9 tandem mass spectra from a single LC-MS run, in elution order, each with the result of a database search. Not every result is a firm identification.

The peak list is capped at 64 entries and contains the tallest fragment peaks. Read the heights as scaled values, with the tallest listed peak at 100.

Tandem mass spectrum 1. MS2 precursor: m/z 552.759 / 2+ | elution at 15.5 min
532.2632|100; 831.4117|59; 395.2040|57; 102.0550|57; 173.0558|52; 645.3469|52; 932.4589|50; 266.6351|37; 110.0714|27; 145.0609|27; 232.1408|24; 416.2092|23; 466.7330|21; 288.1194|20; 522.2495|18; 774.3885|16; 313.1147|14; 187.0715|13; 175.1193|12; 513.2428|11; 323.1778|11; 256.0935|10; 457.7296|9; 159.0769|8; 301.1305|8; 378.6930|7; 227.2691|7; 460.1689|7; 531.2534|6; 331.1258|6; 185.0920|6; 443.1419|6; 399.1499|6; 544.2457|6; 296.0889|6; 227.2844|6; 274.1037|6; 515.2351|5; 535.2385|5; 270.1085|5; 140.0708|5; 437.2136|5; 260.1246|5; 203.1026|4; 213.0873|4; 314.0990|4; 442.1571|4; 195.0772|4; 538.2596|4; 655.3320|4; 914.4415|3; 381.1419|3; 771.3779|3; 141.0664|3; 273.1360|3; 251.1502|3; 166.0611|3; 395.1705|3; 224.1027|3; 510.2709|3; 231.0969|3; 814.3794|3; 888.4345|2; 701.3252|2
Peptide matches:
  [Carbamyl]-ETGEIHYGR [90%]
Mods: carbamylation on the N-terminus
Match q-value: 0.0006
Order not fixed by the main ion series: none
Fragment ions: 102.0550 is immonium E | 110.0714 is immonium H | 141.0664 is int(TG-H2O) | 145.0609 is a1 | 159.0769 is int(TG) | 173.0558 is b1 | 175.1193 is y1 | 187.0715 is int(GE) | 232.1408 is y2 | 251.1502 is int(IH) | 256.0935 is b2-H2O | 266.6351 is y4²⁺ | 270.1085 is int(TGE-H2O) | 273.1360 is int(HY-CO) | 274.1037 is b2 | 288.1194 is int(TGE) | 301.1305 is int(HY) | 313.1147 is b3-H2O | 323.1778 is y5²⁺ | 331.1258 is b3 | 378.6930 is y6-H2O²⁺ | 395.2040 is y3 | 416.2092 is y7²⁺ | 437.2136 is int(GEIH) | 442.1571 is b4-H2O | 457.7296 is y8-H2O²⁺ | 460.1689 is b4 | 466.7330 is y8²⁺ | 515.2351 is y4-NH3 | 532.2632 is y4 | 544.2457 is parent-NH3²⁺ | 645.3469 is y5 | 774.3885 is y6 | 814.3794 is y7-NH3 | 831.4117 is y7 | 914.4415 is y8-H2O | 932.4589 is y8

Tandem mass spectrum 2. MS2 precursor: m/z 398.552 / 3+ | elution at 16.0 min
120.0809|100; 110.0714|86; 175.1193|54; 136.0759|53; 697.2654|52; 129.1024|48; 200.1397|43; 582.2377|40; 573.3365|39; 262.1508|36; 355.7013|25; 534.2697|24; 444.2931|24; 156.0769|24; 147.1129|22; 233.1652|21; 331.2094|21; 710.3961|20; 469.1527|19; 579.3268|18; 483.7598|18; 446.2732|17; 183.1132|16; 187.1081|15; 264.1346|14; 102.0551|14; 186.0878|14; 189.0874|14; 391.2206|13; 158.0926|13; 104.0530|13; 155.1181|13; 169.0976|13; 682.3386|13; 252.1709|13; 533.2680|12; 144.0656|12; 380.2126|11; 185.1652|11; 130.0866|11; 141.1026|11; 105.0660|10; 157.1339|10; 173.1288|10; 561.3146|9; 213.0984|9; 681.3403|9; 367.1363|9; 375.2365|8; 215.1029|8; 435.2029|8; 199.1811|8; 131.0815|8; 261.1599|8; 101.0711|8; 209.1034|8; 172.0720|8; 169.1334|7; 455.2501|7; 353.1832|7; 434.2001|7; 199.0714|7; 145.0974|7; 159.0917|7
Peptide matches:
  NLGGAAHEIGVR [99%]
Mods: none
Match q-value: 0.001
Order not fixed by the main ion series: N1-L2, G4-A5, G10-V11
Fragment ions: 102.0551 is immonium E | 110.0714 is immonium H | 158.0926 is y1-NH3 | 175.1193 is y1 | 186.0878 is int(GGA) | 200.1397 is a2 | 331.2094 is y3 | 355.7013 is y6²⁺ | 391.2206 is y7²⁺ | 444.2931 is y4 | 455.2501 is y9²⁺ | 483.7598 is y10²⁺ | 573.3365 is y5 | 710.3961 is y6

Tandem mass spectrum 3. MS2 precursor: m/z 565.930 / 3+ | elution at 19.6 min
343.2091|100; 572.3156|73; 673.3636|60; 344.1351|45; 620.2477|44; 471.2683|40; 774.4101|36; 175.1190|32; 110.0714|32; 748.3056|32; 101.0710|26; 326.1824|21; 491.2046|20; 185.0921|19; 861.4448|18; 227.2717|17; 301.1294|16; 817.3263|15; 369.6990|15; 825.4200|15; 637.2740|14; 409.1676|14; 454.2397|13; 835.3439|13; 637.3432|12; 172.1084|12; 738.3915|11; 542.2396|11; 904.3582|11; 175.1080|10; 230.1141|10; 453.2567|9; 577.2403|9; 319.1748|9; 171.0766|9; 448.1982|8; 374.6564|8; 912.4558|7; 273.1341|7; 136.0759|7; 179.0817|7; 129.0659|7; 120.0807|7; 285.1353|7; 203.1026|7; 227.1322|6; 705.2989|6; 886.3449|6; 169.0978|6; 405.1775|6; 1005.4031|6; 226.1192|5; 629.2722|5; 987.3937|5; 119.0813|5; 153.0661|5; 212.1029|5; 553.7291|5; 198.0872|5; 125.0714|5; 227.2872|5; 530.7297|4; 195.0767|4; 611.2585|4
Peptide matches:
  [Carbamyl]-YHFEQSSTTTQPAR [80%]
Fragment ions: 101.0710 is immonium Q | 110.0714 is immonium H | 120.0807 is immonium F | 136.0759 is immonium Y | 169.0978 is int(PA) | 172.1084 is y3²⁺ | 175.1080 is int(TT-CO) | 175.1190 is y1 | 179.0817 is a1 | 185.0921 is int(TT-H2O) | 203.1026 is int(TT) | 212.1029 is int(TQ-H2O) | 226.1192 is int(QP) | 230.1141 is int(TQ) | 285.1353 is int(HF) | 326.1824 is y3-NH3 | 343.2091 is y3 | 344.1351 is b2 | 374.6564 is b5²⁺ | 405.1775 is int(FEQ) | 409.1676 is b6-H2O²⁺ | 453.2567 is y4-H2O | 454.2397 is y4-NH3 | 471.2683 is y4 | 491.2046 is b3 | 542.2396 is int(HFEQ) | 553.7291 is b9-H2O²⁺ | 572.3156 is y5 | 620.2477 is b4 | 673.3636 is y6 | 748.3056 is b5 | 774.4101 is y7 | 817.3263 is b6-H2O | 835.3439 is b6 | 861.4448 is y8 | 904.3582 is b7-H2O | 1005.4031 is b8-H2O

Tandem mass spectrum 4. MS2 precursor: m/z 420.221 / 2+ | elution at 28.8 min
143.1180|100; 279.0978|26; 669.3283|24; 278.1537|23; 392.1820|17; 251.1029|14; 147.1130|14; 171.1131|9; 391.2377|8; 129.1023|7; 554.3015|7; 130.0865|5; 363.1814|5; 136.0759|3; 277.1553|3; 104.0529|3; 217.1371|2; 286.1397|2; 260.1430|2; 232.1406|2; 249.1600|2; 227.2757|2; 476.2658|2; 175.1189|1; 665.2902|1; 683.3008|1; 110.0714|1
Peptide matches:
  GIDYLMK [99%]
Mods: none
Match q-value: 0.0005
Order not fixed by the main ion series: G1-I2
Fragment ions: 104.0529 is immonium M | 129.1023 is y1-H2O | 130.0865 is y1-NH3 | 136.0759 is immonium Y | 143.1180 is a2 | 147.1130 is y1 | 171.1131 is b2 | 249.1600 is int(YL-CO) | 251.1029 is int(DY-CO) | 260.1430 is y2-H2O | 277.1553 is int(YL) | 278.1537 is y2 | 279.0978 is int(DY) | 286.1397 is b3 | 391.2377 is y3 | 392.1820 is int(IDY) | 554.3015 is y4 | 669.3283 is y5

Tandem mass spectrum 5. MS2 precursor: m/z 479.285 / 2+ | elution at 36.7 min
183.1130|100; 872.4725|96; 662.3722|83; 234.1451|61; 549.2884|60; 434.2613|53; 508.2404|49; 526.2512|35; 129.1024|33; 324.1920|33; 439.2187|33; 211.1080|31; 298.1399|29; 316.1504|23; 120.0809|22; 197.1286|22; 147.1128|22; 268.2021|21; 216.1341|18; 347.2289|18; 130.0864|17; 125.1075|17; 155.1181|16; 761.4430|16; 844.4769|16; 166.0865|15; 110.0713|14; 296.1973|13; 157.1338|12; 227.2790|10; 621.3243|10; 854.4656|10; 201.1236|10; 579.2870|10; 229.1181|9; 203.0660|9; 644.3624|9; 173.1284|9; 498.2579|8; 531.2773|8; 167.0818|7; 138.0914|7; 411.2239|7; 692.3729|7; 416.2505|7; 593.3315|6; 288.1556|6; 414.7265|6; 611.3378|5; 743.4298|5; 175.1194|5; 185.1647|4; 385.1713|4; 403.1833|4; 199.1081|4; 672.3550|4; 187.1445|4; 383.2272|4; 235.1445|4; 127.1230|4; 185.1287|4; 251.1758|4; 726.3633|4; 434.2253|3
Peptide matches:
  LT[Dehydrated]VLDSLSK [90%]
Mods: dehydration on T2
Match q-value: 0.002
Order not fixed by the main ion series: none
Fragment ions: 129.1024 is y1-H2O | 130.0864 is y1-NH3 | 147.1128 is y1 | 197.1286 is b2 | 216.1341 is y2-H2O | 234.1451 is y2 | 268.2021 is a3 | 288.1556 is int(SLS) | 296.1973 is b3 | 298.1399 is int(LDS-H2O) | 316.1504 is int(LDS) | 347.2289 is y3 | 403.1833 is int(DSLS) | 411.2239 is int(T[Dehydrated]VLD) | 416.2505 is y4-H2O | 434.2613 is y4 | 531.2773 is y5-H2O | 549.2884 is y5 | 593.3315 is b6-H2O | 611.3378 is b6 | 644.3624 is y6-H2O | 662.3722 is y6 | 743.4298 is y7-H2O | 761.4430 is y7 | 844.4769 is y8

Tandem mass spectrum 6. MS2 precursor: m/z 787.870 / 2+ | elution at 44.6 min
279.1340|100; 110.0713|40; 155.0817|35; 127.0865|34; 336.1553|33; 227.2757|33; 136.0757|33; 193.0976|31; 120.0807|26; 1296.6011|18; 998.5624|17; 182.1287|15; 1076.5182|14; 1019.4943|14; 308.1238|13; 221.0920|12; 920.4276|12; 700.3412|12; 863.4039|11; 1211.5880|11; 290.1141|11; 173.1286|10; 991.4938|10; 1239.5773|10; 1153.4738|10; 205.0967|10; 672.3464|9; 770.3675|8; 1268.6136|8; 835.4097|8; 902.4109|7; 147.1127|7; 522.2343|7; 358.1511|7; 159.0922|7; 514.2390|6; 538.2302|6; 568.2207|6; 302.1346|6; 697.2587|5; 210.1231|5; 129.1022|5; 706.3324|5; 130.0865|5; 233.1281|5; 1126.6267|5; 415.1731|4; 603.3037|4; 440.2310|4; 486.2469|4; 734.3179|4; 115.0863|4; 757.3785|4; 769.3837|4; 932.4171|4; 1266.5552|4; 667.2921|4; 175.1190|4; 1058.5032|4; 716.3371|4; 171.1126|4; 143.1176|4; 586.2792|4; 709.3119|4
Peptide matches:
  FGSTLGHYGVGYGPY [98%]
Mods: none
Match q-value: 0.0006
Order not fixed by the main ion series: F1-G2, S3-H7, P14-Y15
Fragment ions: 110.0713 is immonium H | 120.0807 is immonium F | 127.0865 is int(GP-CO) | 136.0757 is immonium Y | 143.1176 is int(LG-CO) | 155.0817 is int(GP) | 171.1126 is int(LG) | 193.0976 is int(YG-CO) | 205.0967 is b2 | 221.0920 is int(YG) | 279.1340 is y2 | 336.1553 is y3 | 358.1511 is int(GHY) | 415.1731 is int(GHYG) | 672.3464 is a7 | 700.3412 is b7 | 835.4097 is a8 | 863.4039 is b8 | 902.4109 is b9-H2O | 920.4276 is b9 | 991.4938 is a10 | 1019.4943 is b10 | 1058.5032 is b11-H2O | 1076.5182 is b11 | 1211.5880 is a12 | 1239.5773 is b12 | 1268.6136 is a13 | 1296.6011 is b13

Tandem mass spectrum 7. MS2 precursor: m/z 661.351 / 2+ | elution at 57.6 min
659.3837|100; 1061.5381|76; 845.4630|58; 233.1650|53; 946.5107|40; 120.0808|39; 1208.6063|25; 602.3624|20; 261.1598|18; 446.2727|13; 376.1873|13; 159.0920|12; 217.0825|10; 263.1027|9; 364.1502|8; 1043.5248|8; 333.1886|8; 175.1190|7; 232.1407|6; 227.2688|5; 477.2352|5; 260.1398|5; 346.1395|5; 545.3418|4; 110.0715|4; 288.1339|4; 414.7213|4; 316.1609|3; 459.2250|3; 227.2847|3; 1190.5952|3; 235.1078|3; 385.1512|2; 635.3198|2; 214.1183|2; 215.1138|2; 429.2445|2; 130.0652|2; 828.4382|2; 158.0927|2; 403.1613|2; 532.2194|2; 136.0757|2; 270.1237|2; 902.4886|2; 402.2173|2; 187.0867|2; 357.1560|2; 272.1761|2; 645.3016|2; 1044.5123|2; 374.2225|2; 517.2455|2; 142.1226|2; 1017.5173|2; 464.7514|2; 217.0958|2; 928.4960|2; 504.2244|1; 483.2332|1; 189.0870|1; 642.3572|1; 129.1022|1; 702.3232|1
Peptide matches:
  IFDTWGGVLTGR [99%]
Mods: none
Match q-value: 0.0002
Order not fixed by the main ion series: none
Fragment ions: 120.0808 is immonium F | 158.0927 is y1-NH3 | 159.0920 is immonium W | 175.1190 is y1 | 189.0870 is int(DT-CO) | 214.1183 is int(GGV) | 215.1138 is y2-NH3 | 217.0825 is int(DT) | 232.1407 is y2 | 233.1650 is a2 | 235.1078 is int(FD-CO) | 260.1398 is int(TW-CO) | 261.1598 is b2 | 263.1027 is int(FD) | 270.1237 is int(TW-H2O) | 288.1339 is int(TW) | 316.1609 is y3-NH3 | 333.1886 is y3 | 346.1395 is int(FDT-H2O) | 364.1502 is int(FDT) | 376.1873 is b3 | 385.1512 is int(DTW-H2O) | 403.1613 is int(DTW) | 414.7213 is y8-NH3²⁺ | 429.2445 is y4-NH3 | 446.2727 is y4 | 459.2250 is b4-H2O | 464.7514 is y9-H2O²⁺ | 477.2352 is b4 | 545.3418 is y5 | 602.3624 is y6 | 642.3572 is y7-NH3 | 645.3016 is b5-H2O | 659.3837 is y7 | 702.3232 is b6-H2O | 828.4382 is y8-NH3 | 845.4630 is y8 | 928.4960 is y9-H2O | 946.5107 is y9 | 1043.5248 is y10-H2O | 1044.5123 is y10-NH3 | 1061.5381 is y10 | 1190.5952 is y11-H2O | 1208.6063 is y11

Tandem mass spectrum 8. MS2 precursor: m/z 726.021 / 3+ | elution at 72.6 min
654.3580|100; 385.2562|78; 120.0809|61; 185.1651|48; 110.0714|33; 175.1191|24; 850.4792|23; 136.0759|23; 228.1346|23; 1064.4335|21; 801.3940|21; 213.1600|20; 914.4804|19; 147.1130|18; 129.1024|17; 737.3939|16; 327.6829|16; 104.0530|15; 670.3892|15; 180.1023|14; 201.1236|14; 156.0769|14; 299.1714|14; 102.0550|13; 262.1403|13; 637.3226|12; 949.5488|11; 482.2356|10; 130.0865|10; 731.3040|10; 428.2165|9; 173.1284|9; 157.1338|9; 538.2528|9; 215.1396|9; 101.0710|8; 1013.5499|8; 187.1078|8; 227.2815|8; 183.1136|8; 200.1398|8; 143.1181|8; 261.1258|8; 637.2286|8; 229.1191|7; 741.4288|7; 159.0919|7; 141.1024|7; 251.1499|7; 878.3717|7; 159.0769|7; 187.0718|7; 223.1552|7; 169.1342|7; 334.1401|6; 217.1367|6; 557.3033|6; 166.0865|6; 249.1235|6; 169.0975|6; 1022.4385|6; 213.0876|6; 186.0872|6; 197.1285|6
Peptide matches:
  INAEMGDFADVVLM[Oxidation]PGDPLR [99%]
Mods: oxidation on M14
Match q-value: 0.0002
Order not fixed by the main ion series: I1-N2, M5-D7, A9-D10, G16-D17, P18-L19
Fragment ions: 102.0550 is immonium E | 104.0530 is immonium M | 120.0809 is immonium F | 159.0769 is int(AD-CO) | 175.1191 is y1 | 185.1651 is int(VL-CO) | 186.0872 is int(NA) | 187.0718 is int(AD) | 200.1398 is a2 | 213.0876 is int(DP) | 213.1600 is int(VL) | 228.1346 is b2 | 261.1258 is int(LM[Oxidation]) | 299.1714 is b3 | 327.6829 is y6²⁺ | 334.1401 is int(DFA) | 385.2562 is y3 | 428.2165 is b4 | 557.3033 is y5 | 654.3580 is y6 | 731.3040 is b7 | 737.3939 is y7-CH4SO | 801.3940 is y7 | 850.4792 is y8-CH4SO | 878.3717 is b8 | 914.4804 is y8 | 949.5488 is y9-CH4SO | 1013.5499 is y9 | 1064.4335 is b10

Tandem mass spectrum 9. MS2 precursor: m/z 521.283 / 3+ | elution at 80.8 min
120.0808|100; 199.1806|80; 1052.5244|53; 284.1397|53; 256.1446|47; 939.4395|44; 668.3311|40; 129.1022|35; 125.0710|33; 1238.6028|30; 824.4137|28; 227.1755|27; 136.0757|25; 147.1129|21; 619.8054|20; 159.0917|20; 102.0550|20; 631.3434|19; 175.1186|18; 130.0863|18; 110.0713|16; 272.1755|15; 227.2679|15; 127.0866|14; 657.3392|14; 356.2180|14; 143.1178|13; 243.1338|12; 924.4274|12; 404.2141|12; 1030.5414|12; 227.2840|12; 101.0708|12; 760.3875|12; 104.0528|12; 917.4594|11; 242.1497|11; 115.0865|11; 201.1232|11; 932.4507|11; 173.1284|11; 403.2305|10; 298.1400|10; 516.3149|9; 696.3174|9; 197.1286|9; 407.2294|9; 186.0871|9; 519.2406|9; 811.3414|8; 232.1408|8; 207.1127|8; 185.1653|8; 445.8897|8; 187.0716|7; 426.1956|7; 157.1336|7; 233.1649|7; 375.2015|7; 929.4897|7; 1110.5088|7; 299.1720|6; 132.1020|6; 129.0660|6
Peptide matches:
  LLPWIDGLLDAGEK with a sodium ion in place of a proton (+21.982 Da) (unlocalised) [90%]
Fragment ions: 129.1022 is y1-H2O | 130.0863 is y1-NH3 | 147.1129 is y1 | 159.0917 is immonium W | 199.1806 is a2 | 227.1755 is b2 | 298.1400 is y2 | 426.1956 is y4 | 445.8897 is y12³⁺ | 619.8054 is y11²⁺ | 668.3311 is y12²⁺ | 824.4137 is y8 | 939.4395 is y9 | 1052.5244 is y10 | 1238.6028 is y11

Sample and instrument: Protease: trypsin. Fragmentation technique: HCD.